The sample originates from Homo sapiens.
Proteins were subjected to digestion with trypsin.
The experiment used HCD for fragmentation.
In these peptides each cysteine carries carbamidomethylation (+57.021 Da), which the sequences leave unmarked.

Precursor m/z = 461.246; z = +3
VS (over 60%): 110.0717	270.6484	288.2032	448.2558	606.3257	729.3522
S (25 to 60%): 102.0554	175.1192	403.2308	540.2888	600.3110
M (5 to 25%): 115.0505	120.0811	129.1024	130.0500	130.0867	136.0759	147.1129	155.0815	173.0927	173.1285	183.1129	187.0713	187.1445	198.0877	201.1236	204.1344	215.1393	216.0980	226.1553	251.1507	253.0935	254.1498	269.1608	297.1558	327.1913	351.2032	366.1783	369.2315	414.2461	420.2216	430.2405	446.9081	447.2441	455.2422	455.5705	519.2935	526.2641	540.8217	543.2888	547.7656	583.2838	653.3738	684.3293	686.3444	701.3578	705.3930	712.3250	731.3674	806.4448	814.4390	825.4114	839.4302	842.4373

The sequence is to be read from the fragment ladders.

The precursor appears at m/z 461.246 with charge 3+; its neutral mass is 1380.716 Da.

The y series goes from the C-terminus, and its starting value is water plus a proton (19.018):
y1 175.1192: +156.1014 = R
y2 288.2032: +113.0840 = L/I
y3 403.2308: +115.0276 = D
y4 540.2888: +137.0580 = H
y5 653.3738: +113.0850 = L/I
y7 839.4302: +186.0564 = a gap (could be A + D, or E + G, in either order)
From the last y ion to the intact peptide (MH+): 542.29 = a stretch of undetermined residues

b ladder as read from the N-terminus, with a proton (1.007) as the base:
b ion 414.2461: +413.2388 = a stretch of undetermined residues
b ion 543.2888: +129.0427 = E
b ion 600.3110: +57.0222 = G
b ion 729.3522: +129.0412 = E
b ion 842.4373: +113.0851 = L/I

The steps fix (413.2388 Da)EGELHDLR, where a mass stands for residues that they leave open. Read L as L or I.

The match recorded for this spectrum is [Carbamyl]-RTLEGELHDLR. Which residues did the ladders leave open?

- [Carbamyl]-RTL: calculated 413.239, observed 413.2388
The whole peptide comes to 1380.711 Da, against 1380.716 measured.

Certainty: high
Annotation:
ion	m/z
immonium E	102.0554
immonium H	110.0717
y1	175.1192
int EG	187.0713
int TL-CO	187.1445
int TL	215.1393
int LH	251.1507
int HD	253.0935
y4^2	270.6484
y2	288.2032
y5^2	327.1913
int LHD	366.1783
y3	403.2308
b3	414.2461
y7^2	420.2216
prec-H2O^3	455.2422
prec-NH3^3	455.5705
b4-NH3	526.2641
y4	540.2888
b4	543.2888
b9^2	547.7656
b5-NH3	583.2838
b5	600.3110
y5	653.3738
a6	701.3578
b6-NH3	712.3250
b6	729.3522
a7	814.4390
b7-NH3	825.4114
y7	839.4302
b7	842.4373